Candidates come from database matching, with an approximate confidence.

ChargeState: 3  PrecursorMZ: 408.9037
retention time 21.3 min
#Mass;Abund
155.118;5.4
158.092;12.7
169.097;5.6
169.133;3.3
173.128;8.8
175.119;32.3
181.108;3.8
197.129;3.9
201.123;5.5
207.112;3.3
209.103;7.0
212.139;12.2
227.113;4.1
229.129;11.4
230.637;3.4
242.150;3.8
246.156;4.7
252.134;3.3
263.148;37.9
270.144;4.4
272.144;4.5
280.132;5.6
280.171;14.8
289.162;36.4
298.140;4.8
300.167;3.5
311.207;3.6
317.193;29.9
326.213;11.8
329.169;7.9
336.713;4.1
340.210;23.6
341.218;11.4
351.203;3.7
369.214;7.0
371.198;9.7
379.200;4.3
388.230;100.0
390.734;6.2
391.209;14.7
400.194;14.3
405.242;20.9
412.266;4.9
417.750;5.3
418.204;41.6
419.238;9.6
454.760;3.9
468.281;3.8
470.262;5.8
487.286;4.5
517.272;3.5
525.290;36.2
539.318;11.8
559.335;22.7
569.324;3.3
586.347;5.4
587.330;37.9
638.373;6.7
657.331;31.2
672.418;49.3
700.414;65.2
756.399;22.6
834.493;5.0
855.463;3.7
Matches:
1. FSRPVLHAAAR (almost certain, 99%)
PTMs: none
Elemental formula: C55H89N19O13
Monoisotopic mass: 1223.6887 Da
Intensity explained: 59%
Observed mass: 1223.689 Da
Interpreted peaks: y1-NH3 = 158.09 | internal-PV-CO = 169.13 | y1 = 175.12 | internal-HA-CO = 181.11 | internal-PV = 197.13 | a2 = 207.11 | internal-HA = 209.10 | y2-NH3 = 229.13 | y2 = 246.16 | y5²⁺ = 263.15 | y3-NH3 = 300.17 | y3 = 317.19 | y4 = 388.23 | b3 = 391.21 | y8²⁺ = 417.75 | b7²⁺ = 419.24 | b8²⁺ = 454.76 | y9-NH3²⁺ = 487.29 | y5 = 525.29 | y10²⁺ = 539.32 | a5 = 559.34 | b5-H2O = 569.32 | b5 = 587.33 | y6 = 638.37 | a6 = 672.42 | b6 = 700.41 | y8 = 834.49

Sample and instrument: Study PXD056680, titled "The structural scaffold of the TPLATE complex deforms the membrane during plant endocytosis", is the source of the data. This one is from Arabidopsis thaliana. Digested with trypsin.